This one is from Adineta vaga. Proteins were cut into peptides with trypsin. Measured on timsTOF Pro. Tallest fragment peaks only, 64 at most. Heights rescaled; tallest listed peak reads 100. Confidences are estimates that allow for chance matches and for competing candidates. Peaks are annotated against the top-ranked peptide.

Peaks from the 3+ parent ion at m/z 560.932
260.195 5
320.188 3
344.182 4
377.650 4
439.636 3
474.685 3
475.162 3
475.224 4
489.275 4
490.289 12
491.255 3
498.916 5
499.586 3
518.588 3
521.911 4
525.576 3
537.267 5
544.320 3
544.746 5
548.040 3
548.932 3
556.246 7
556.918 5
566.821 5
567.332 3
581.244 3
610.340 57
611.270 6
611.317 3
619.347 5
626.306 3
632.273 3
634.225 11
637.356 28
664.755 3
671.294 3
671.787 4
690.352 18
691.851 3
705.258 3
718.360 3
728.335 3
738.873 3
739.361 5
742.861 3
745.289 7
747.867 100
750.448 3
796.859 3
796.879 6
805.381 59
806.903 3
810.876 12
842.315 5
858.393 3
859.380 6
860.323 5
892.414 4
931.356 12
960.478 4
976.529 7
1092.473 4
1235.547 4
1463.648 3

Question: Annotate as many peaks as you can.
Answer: 260.195 [y2+], 344.182 [internal-TEL], 490.289 [y4+], 498.916 [y12+++], 566.821 [y9++], 610.340 [y10++], 619.347 [y5-H2O+], 637.356 [y5+], 690.352 [y11++], 705.258 [b6+], 739.361 [y12-NH3++], 747.867 [y12++], 750.448 [y6+], 796.859 [y13-NH3++], 805.381 [y13++], 931.356 [b8+], 976.529 [y8+]

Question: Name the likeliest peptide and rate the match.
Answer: ADDC(+57.02)SRPEIFTELK
Confidence: 0.99
Alternative assignments: -